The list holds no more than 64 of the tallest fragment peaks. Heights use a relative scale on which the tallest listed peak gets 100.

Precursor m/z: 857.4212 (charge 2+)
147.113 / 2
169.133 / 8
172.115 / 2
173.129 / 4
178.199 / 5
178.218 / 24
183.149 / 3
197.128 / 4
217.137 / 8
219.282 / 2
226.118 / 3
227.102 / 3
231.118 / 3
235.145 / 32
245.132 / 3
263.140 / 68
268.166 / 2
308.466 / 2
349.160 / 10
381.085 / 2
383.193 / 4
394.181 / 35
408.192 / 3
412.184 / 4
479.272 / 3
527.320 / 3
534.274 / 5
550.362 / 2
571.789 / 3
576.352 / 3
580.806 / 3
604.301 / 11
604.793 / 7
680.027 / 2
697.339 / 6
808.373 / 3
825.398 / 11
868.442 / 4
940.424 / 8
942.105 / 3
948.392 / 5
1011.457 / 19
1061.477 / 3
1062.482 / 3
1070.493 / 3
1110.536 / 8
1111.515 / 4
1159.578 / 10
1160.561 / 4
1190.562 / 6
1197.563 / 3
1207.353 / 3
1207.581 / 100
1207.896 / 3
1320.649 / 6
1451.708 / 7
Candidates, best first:
1. YVMLPVADQYNC[Carbamidomethyl]IK (99%)
Chemical formula: C77H120N18O22S2
Precursor mass error: +0.7 ppm
Backbone bonds with an ion: 10 of 13
Residues whose order the peaks leave open: Y1-V2, N11-I13
Identified fragments: y1 at 147.113; y4 at 534.274; y5 at 697.339; y6 at 825.398; y7 at 940.424; y8 at 1011.457; y9 at 1110.536; y10 at 1207.581; y10²⁺ at 604.301; y11 at 1320.649; y12 at 1451.708; b2 at 263.140; b3 at 394.181; y6-NH3 at 808.373; y10-NH3 at 1190.562; b2-H2O at 245.132; a2 at 235.145; internal PV-CO at 169.133; internal PV at 197.128; internal VM at 231.118; internal PVA at 268.166; internal PVAD at 383.193

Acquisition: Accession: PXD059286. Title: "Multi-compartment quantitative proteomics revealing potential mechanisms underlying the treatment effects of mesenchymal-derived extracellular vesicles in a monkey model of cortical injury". Organism: Macaca mulatta. Conditions of this sample: material: depleted plasma; health: cortical injury of primary motor cortex; time: 14 days after injury (before second infusion). The proteins had been digested by trypsin. Instrument: Orbitrap Fusion Lumos (fragmentation by HCD).